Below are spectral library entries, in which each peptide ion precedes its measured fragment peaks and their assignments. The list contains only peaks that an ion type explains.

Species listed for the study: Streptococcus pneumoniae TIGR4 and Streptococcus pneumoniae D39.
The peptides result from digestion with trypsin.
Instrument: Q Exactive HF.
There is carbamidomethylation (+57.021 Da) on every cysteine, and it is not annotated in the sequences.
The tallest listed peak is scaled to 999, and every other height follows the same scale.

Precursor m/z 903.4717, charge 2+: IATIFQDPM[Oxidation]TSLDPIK
pic 147.113 / 192 y1
pic 157.135 / 149 a2
pic 173.092 / 109 int AT
pic 185.129 / 470 b2
pic 187.143 / 378 int TI-CO
pic 215.140 / 173 int TI
pic 245.098 / 175 int PM[Oxidation]
pic 268.165 / 999 b3-H2O
pic 276.135 / 227 int FQ
pic 286.175 / 634 b3
pic 357.250 / 712 y3
pic 381.255 / 161 b4-H2O
pic 391.160 / 159 int FQD
pic 472.279 / 130 y4
pic 672.384 / 116 y6
pic 953.534 / 713 y9-CH4SO
pic 1017.511 / 575 y9
pic 1132.575 / 131 y10
pic 1243.595 / 117 y11-NH3
pic 1407.694 / 140 y12
Estimated confidence: 99%

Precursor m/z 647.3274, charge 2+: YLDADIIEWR
pic 136.075 / 999 Imm-Y
pic 249.158 / 522 a2
pic 277.154 / 80 b2
pic 361.199 / 286 y2
pic 603.317 / 120 y4
pic 716.414 / 231 y5
pic 831.438 / 144 y6
pic 902.484 / 106 y7
pic 1017.500 / 257 y8
Estimated confidence: 99%